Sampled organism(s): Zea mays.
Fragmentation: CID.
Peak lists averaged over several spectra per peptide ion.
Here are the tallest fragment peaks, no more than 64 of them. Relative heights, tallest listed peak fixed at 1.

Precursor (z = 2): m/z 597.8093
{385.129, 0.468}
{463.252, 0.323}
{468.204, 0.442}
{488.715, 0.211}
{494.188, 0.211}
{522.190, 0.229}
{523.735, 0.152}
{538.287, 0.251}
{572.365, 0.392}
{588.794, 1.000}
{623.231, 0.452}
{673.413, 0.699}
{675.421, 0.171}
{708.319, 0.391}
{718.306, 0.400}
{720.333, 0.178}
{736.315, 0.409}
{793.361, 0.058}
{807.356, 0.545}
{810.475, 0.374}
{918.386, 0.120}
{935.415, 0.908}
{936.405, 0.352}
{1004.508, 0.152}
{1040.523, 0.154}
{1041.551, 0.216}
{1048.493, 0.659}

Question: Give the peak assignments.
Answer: 572.365 y5 | 673.413 y6 | 810.475 y7 | 463.252 y8++ | 1040.523 y9 | 385.129 b4 | 522.190 b5 | 623.231 b6 | 736.315 b7 | 807.356 b8 | 935.415 b9 | 468.204 b9++ | 1048.493 b10 | 718.306 b7-H2O | 918.386 b9-NH3 | 494.188 a5 | 708.319 a7 | 588.794 p-H2O++ | 936.405 b9 13C

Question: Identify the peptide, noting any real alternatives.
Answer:
1) GPN[Deamidated]DHTIAQIK (99%)

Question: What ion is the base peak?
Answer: Ion: p-H2O++. m/z: 588.794. Corresponds to the whole peptide after loss of water.

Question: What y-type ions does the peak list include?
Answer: y5, y6, y7, y8 and y9.

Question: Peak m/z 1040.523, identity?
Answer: The peak at m/z 1040.523 belongs to y9, i.e. the last 9 residues (NDHTIAQIK), charge 1+.

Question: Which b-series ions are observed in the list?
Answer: b4, b5, b6, b7, b8, b9 and b10.